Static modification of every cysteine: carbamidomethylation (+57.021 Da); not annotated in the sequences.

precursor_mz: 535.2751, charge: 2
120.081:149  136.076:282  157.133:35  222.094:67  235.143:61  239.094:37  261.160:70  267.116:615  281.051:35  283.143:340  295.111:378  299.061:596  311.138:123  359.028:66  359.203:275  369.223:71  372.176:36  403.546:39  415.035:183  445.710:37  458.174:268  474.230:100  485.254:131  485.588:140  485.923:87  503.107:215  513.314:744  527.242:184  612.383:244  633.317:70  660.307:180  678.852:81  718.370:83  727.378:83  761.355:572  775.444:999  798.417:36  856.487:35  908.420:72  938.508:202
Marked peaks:
ion	m/z
y4+	513.314
y5+ +V	612.383
y6+ +Y	775.444
y7+ +Y	938.508
b2+ +MY	295.111
b3+ +Y	458.174
a2+	267.116
immonium Y	136.076
First choice: MYYVPQLR (0.90)
Share of listed intensity explained: 47%
Backbone bonds with an ion: 4 of 7
Species: Homo sapiens
Precursor neutral mass: 1068.536 Da

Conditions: The sample was taken from Homo sapiens. The digestion used trypsin. Method used for fragmentation: HCD.